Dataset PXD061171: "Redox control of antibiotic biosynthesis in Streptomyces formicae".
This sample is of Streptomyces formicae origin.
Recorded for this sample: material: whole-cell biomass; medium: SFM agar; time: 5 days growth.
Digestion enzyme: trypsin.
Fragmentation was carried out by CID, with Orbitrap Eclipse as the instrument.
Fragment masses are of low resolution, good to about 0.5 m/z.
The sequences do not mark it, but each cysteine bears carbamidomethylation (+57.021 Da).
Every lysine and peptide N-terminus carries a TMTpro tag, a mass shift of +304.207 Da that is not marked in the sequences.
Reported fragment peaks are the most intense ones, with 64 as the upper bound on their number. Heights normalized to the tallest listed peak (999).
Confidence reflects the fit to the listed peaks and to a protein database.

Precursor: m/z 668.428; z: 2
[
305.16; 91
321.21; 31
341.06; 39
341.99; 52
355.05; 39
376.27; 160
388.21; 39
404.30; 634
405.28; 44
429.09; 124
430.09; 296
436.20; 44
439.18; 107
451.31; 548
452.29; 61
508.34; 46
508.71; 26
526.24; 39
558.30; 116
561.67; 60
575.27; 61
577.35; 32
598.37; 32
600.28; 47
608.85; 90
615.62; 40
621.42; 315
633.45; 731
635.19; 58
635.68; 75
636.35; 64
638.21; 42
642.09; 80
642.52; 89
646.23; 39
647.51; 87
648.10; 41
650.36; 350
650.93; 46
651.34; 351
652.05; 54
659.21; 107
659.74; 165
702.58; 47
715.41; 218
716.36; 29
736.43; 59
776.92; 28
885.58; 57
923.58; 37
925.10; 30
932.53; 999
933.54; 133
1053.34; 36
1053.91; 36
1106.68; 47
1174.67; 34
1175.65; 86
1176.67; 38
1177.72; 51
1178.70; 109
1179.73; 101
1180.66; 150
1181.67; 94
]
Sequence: VPVDGLK - 75%
Fragment ions: 932.53 -> y6 | 404.30 -> b1 | 451.31 -> y1 | 621.42 -> y3 | 715.41 -> b4 | 659.74 -> precursor-H2O++ | 376.27 -> a1 | 933.54 -> y6 13C | 452.29 -> y1 13C | 736.43 -> y4 | 885.58 -> b6 | 600.28 -> b3 | 405.28 -> b1 13C | 716.36 -> b4 13C